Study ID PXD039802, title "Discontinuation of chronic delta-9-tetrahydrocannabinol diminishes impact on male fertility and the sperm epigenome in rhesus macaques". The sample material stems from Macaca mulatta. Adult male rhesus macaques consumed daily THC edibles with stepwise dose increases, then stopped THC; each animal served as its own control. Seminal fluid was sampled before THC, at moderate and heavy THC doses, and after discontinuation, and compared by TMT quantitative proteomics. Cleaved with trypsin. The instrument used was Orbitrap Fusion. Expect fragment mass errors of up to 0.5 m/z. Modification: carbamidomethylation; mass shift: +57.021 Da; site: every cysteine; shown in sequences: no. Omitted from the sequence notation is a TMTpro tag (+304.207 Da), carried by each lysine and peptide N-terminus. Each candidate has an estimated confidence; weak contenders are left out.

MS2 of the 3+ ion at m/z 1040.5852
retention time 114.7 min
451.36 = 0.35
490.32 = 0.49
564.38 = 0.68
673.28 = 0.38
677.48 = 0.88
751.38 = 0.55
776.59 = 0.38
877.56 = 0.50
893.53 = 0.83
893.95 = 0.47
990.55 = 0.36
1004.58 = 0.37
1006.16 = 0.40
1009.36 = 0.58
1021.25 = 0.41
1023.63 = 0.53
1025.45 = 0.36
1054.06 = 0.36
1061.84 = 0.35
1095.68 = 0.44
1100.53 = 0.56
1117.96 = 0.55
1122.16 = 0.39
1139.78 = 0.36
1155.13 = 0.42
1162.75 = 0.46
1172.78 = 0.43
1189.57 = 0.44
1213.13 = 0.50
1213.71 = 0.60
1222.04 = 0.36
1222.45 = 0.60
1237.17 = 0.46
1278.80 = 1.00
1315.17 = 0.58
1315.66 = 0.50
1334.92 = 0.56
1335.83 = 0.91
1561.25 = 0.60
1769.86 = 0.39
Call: LHMSVQSDDALLGNPVNFTVILK
ID confidence: high
PTMs: only the fixed ones
Formula: C128[13C]14H233N31[15N]4O40S
Cleavages seen: 7 of 22
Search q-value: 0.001
Observed mass: 3118.734 Da
Cleavage: one end was not made by the enzyme
Order not fixed by the main ion series: L1-L11, L12-N14, P15-F18
Peak identities: 451.36 y1; 564.38 y2; 677.48 y3; 776.59 y4; 877.56 y5; 1334.92 y9; 751.38 b11²⁺; 893.53 b14²⁺; 1122.16 b18²⁺; 1172.78 b19²⁺; 1222.45 b20²⁺; 1278.80 b21²⁺